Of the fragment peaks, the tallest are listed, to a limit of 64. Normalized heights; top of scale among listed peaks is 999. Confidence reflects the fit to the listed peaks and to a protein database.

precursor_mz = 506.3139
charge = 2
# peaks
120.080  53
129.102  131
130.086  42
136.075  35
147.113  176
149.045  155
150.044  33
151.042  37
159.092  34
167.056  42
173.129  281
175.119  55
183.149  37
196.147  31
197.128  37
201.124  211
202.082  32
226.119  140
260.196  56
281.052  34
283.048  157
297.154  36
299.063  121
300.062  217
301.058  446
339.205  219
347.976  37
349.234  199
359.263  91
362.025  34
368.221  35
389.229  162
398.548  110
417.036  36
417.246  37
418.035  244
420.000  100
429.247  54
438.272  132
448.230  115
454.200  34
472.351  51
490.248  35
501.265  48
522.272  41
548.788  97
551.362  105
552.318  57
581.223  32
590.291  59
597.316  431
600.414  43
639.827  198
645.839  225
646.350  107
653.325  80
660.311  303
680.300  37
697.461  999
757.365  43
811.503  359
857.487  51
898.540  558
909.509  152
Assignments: y1 147.113, y2 260.196, y3 359.263, y4 472.351, y5 600.414, y6 697.461, y6^2+ 349.234, y7 811.503, y8 898.540, b2 201.124, y1-H2O 129.102, y1-NH3 130.086, b3-H2O 297.154, b5-H2O 522.272, a2 173.129, int PQI 339.205, int PQIV 438.272
Candidate: LSNPQIVLK (very high, 99%)
Mods: none
Elemental formula: C46H82N12O13
Matched intensity: 43%
Bonds covered: 8 of 8
Order taken from the database: none

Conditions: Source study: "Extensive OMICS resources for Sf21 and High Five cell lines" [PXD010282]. Organisms in this study: Spodoptera frugiperda and Trichoplusia ni. The sample: strain: High Five; material: cells; extract: tryptic peptides, high pH reversed-phase prefractionated; method: MaxQuant Andromeda peak list, HCD FTMS. enzyme=trypsin. Note that fragments of known charge are reported as if singly charged.